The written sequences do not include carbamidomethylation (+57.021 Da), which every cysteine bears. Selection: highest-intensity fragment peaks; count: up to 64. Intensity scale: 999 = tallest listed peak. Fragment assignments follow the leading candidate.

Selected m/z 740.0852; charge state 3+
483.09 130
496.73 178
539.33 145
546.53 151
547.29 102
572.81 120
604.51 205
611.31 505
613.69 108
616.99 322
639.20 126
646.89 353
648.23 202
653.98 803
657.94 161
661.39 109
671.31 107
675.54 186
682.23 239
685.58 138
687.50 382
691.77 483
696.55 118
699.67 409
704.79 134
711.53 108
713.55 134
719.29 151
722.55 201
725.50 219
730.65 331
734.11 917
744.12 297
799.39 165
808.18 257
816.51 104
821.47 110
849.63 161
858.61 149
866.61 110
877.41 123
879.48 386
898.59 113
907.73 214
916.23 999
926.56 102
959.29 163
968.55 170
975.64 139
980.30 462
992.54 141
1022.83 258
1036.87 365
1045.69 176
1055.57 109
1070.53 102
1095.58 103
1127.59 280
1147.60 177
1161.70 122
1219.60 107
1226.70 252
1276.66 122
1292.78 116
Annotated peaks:
604.51	y5
926.56	y8 +GHQ
1070.53	y10 +GS
1127.59	y11 +G
1226.70	y12 +V
992.54	b9
546.53	b10^2 +V
1292.78	b13 +GGS
646.89	b13^2
675.54	b14^2 +G
744.12	b15^2 +H
808.18	b16^2 +Q
858.61	b17^2 +T
916.23	b18^2 +D
611.31	b18^3
980.30	b19^2 +Q
653.98	b19^3
1036.87	b20^2 +L
691.77	b20^3
661.39	b6-H2O
734.11	precursor-H2O^3
Proposed peptides:
1. LRRPGVTLVVGGSGHQTDQLK [99%]
Precursor error: -0.2 ppm; Order taken from the database: L1-V9, G12-S13

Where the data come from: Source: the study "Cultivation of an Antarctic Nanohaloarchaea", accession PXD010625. Recorded for this sample: run type: fraction series; organism: Candidatus Nanohaloarchaeum antarcticus with Halorubrum lacusprofundi (enrichment co-culture); material: cells (whole cell protein extract); extract: SDS-PAGE gel slice, in-gel trypsin digest; fraction: gel slice below 52 kDa. The proteins were cleaved with trypsin. Spectrometer: Orbitrap Fusion Lumos. Fragment tolerance: 0.5 m/z.